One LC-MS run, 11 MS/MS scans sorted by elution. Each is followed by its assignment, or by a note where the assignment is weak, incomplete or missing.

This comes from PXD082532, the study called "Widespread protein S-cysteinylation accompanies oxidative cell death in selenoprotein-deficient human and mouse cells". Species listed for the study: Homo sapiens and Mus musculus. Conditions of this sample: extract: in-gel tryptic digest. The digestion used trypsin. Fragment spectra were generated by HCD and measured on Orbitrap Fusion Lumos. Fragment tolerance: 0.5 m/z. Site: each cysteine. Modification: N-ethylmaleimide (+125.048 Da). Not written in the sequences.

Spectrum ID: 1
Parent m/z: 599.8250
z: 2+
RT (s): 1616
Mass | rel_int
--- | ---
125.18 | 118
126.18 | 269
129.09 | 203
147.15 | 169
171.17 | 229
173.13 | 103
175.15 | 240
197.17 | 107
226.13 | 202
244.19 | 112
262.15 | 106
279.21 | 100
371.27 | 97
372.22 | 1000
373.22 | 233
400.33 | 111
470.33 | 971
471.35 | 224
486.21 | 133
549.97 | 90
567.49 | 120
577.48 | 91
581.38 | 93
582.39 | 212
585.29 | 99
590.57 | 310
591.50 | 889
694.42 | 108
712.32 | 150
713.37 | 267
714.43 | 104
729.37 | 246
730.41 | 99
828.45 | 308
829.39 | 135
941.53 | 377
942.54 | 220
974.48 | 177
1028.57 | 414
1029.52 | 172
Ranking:
* (ac)-KSLDQDPVVR: 0.90
Theoretical neutral mass: 1197.6354 Da
Intensity explained: 51%
Identified fragments:
b1	171.17
y1	175.15
b3	371.27
y4	470.33
y4 13C	471.35
b4	486.21
y5	585.29
precursor-H2O++	590.57
b6-NH3	712.32
y6	713.37
y6 13C	714.43
b6	729.37
b6 13C	730.41
y7	828.45
y7 13C	829.39
y8	941.53
y8 13C	942.54
y9	1028.57
y9 13C	1029.52

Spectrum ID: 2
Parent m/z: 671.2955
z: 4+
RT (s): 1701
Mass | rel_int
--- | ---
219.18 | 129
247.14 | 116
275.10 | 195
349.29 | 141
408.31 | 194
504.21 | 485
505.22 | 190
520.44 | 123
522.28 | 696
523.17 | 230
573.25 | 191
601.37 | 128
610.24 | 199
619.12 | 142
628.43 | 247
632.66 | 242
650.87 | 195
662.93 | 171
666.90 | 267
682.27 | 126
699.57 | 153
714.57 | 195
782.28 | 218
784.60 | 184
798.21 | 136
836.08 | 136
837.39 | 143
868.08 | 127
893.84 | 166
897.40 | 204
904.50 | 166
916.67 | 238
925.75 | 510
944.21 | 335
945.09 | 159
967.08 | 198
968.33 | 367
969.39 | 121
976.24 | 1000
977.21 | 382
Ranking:
* (ac)-LHDNPLTDENKEHEADTANM(ox)SDK: 0.90
Theoretical neutral mass: 2681.1511 Da
Intensity explained: 62%
Identified fragments:
b2-H2O	275.10
y3	349.29
b3	408.31
b4-H2O	504.21
b4	522.28
b4 13C	523.17
b5-H2O	601.37
y5	610.24
b5	619.12
precursor-H2O++++	666.90
y12++	682.27
y7	782.28
b13-H2O++	784.60
y15++	868.08
b15++	893.84
y8	897.40
y16++	925.75
y17-H2O++	967.08
y9	968.33
y9 13C	969.39
y17++	976.24

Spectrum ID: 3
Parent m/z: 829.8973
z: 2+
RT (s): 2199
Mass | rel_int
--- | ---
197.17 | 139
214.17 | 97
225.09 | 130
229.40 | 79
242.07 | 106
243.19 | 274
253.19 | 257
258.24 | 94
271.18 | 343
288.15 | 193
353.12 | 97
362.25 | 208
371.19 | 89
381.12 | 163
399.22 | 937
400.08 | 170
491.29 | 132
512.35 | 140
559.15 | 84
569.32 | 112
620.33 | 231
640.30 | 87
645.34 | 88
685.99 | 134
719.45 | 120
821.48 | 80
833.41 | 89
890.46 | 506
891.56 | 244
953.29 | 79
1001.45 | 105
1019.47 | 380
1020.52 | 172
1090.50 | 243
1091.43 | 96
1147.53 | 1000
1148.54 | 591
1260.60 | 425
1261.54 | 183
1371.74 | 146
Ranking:
* (ac)-VEQLGAEGNVEESQK: 0.85
Theoretical neutral mass: 1657.7795 Da
Intensity explained: 87%
Identified fragments:
a2	243.19
b2-H2O	253.19
y2-NH3	258.24
b2	271.18
y3	362.25
a3	371.19
b3-H2O	381.12
b3	399.22
b3 13C	400.08
y4	491.29
b4	512.35
b5	569.32
y5	620.33
b6	640.30
y13-H2O++	685.99
y6	719.45
y7	833.41
y8	890.46
y8 13C	891.56
y9-H2O	1001.45
y9	1019.47
y9 13C	1020.52
y10	1090.50
y10 13C	1091.43
y11	1147.53
y11 13C	1148.54
y12	1260.60
y12 13C	1261.54
y13-NH3	1371.74

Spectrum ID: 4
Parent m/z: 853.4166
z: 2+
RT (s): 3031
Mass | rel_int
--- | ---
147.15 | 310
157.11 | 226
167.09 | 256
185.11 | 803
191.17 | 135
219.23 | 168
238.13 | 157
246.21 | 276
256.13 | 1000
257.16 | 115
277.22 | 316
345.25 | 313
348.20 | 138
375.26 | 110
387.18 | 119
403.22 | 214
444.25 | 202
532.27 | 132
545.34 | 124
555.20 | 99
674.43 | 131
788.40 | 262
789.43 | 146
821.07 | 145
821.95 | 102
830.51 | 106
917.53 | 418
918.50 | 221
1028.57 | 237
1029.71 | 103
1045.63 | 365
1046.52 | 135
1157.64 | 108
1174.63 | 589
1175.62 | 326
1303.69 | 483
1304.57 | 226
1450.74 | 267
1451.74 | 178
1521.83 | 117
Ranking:
* (ac)-AAAFEEQENETVVVK: 0.80
Identified fragments:
y1	147.15
a2	157.11
b2-H2O	167.09
b2	185.11
b3-H2O	238.13
y2	246.21
b3	256.13
y3	345.25
a4	375.26
b4	403.22
y4	444.25
b5	532.27
y5	545.34
y6	674.43
y7	788.40
y8	917.53
y9-NH3	1028.57
y9-NH3 13C	1029.71
y9	1045.63
y9 13C	1046.52
y10-NH3	1157.64
y10	1174.63
y10 13C	1175.62
y11	1303.69
y11 13C	1304.57
y12	1450.74
y12 13C	1451.74
y13	1521.83

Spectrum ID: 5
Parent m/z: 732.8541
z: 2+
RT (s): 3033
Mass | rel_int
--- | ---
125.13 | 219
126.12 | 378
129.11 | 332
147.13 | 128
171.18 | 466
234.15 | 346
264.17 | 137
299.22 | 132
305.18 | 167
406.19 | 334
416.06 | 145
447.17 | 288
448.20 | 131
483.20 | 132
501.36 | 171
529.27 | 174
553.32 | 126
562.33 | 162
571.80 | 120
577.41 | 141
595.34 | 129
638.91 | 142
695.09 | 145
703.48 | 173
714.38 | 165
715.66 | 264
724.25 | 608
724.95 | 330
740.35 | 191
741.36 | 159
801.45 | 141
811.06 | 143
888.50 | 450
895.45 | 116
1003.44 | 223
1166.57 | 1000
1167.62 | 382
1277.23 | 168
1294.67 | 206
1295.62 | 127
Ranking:
* (ac)-KQYDSFTFTASK: 0.90
Theoretical neutral mass: 1463.6933 Da
Intensity explained: 59%
Identified fragments:
y1-H2O	129.11
y1	147.13
b1	171.18
y2	234.15
b2	299.22
y3	305.18
y4	406.19
y5	553.32
b4	577.41
y11-H2O++	638.91
precursor-H2O++	724.25
y7	801.45
y8	888.50
b7-NH3	895.45
y9	1003.44
y10	1166.57
y10 13C	1167.62
y11	1294.67
y11 13C	1295.62

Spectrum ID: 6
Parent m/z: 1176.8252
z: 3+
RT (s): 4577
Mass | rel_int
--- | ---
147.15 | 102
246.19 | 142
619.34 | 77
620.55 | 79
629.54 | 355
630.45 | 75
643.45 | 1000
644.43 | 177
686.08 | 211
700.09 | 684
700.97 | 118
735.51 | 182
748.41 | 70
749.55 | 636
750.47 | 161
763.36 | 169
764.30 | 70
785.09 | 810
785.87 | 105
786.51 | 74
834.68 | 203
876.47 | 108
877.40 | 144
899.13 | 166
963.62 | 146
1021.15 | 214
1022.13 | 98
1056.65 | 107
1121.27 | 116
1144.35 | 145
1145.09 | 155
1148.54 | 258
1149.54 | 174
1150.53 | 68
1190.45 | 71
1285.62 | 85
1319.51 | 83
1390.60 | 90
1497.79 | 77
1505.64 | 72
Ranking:
* CGSGPVHISGQHLVAVEEDAES(ph)EDEEEEDVK: 0.95
Theoretical neutral mass: 3527.4559 Da
Intensity explained: 76%
Identified fragments:
y1	147.15
y2	246.19
y5	619.34
b12++	643.45
b13++	700.09
y6	748.41
b14++	749.55
b7	763.36
b7 13C	764.30
b15++	785.09
b16++	834.68
b8	876.47
y7	877.40
b17++	899.13
b18++	963.62
b19++	1021.15
b20++	1056.65
b21++	1121.27
precursor-H3PO4+++	1144.35
b11	1148.54
b11 13C	1149.54
y10-H3PO4	1190.45
b12	1285.62
y11-H3PO4	1319.51
y12-H3PO4	1390.60
b14	1497.79
y13-H3PO4	1505.64

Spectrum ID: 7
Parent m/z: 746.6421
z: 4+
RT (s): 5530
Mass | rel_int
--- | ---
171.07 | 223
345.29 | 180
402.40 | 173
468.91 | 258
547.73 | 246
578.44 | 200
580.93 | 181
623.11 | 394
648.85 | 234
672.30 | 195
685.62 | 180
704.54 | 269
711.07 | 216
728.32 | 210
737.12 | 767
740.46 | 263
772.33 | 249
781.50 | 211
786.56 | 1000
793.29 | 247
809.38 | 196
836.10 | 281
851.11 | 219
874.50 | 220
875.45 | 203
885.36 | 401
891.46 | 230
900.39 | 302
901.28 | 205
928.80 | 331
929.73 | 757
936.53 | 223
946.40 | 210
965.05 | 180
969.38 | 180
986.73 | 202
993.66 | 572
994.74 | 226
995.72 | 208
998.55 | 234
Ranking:
* (ac)-IKEETEIIEGEVVEIQIDRPATGTGSK: 0.40
Identified fragments:
y13++	672.30
y14++	737.12
b6	772.33
y15++	786.56
y16++	836.10
y9	874.50
b7	885.36
y17++	900.39
y18++	928.80
y19++	993.66
b8	998.55

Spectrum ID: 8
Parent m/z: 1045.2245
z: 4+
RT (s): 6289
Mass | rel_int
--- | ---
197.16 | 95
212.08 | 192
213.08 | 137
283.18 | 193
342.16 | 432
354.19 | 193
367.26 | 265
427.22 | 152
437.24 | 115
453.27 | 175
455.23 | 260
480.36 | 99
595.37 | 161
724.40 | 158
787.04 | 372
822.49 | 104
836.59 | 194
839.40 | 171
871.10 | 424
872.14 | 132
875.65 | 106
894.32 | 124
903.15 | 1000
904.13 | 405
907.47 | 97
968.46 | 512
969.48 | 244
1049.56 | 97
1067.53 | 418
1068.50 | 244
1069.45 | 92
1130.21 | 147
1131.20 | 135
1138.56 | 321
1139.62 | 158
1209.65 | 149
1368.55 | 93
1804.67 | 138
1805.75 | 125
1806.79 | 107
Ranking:
* (+26)-LGLGIDEDEVAAEEPNAAVPDEIPPLEGDEDASRM(ox)EEVD: 0.40
Identified fragments:
b2	197.16
b4	367.26
b5	480.36
b6	595.37
b7	724.40
b8	839.40
b17++	875.65
y16++	903.15
b9	968.46
b9 13C	969.48
b10-H2O	1049.56
b10 or y9	1067.53
y20++	1130.21
b11	1138.56
b11 13C	1139.62
b12	1209.65
y12	1368.55
y16	1804.67
y16 13C	1805.75

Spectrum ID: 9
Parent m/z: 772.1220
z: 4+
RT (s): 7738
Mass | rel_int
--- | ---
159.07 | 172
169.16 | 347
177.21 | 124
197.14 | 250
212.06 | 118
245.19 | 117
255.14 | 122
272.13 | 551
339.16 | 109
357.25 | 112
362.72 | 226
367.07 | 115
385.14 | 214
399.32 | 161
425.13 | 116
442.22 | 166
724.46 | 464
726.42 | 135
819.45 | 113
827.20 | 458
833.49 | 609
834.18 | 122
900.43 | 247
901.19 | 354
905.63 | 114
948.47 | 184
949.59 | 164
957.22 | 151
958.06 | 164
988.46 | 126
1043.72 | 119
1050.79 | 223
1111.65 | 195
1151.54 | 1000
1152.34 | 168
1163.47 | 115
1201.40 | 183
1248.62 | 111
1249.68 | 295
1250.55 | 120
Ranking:
* (ac)-DNLGFPVSDWLFSMWHYSHPPLLER: 0.65
Identified fragments:
Imm-W	159.07
b2-NH3	255.14
b2	272.13
a3	357.25
y6++	362.72
b3	385.14
y3-H2O	399.32
b4-NH3	425.13
b4	442.22
y6	724.46
y13++	827.20
y20+++	833.49
y14++	900.43
y8	948.47
y15++	957.22
y9	1111.65
y18++	1151.54
y10	1248.62

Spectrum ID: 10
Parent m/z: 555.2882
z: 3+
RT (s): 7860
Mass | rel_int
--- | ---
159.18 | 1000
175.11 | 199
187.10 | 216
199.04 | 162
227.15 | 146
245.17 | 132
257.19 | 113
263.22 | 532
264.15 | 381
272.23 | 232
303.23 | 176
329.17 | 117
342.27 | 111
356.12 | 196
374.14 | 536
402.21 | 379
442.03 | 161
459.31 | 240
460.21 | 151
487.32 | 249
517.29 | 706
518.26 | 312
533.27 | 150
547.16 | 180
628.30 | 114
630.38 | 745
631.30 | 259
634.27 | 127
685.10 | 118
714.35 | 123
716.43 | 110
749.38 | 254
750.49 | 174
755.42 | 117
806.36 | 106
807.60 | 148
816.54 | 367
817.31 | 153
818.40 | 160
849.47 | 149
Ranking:
* (ac)-IM(ox)ALFDVWIDVQR: 0.90
Theoretical neutral mass: 1662.8440 Da
Intensity explained: 57%
Identified fragments:
Imm-W	159.18
y1	175.11
y2	303.23
b3-H2O	356.12
b3	374.14
y3	402.21
a4	459.31
b4	487.32
y4	517.29
y4 13C	518.26
y5	630.38
y5 13C	631.30
b5	634.27
b6	749.38
y6	816.54

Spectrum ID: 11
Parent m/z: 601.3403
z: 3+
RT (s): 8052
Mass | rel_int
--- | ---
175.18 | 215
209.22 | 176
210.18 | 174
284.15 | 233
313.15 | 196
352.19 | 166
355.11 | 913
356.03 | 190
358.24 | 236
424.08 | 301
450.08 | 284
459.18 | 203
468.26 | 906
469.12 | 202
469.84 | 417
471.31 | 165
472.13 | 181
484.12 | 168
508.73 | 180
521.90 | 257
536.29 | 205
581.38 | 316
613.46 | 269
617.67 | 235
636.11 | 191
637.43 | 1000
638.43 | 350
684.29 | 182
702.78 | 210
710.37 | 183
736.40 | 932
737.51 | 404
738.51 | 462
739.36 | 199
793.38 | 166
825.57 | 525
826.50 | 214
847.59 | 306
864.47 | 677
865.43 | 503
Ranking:
* (ac)-LQAILEDIQVTLFTR: 0.90
Theoretical neutral mass: 1800.9986 Da
Intensity explained: 59%
Identified fragments:
y1	175.18
b2	284.15
b3	355.11
b3 13C	356.03
b4	468.26
b4 13C	469.12
b8++	469.84
y4	536.29
b5	581.38
y5	637.43
y5 13C	638.43
b6	710.37
y6	736.40
y6 13C	737.51
b7	825.57
b7 13C	826.50
y7	864.47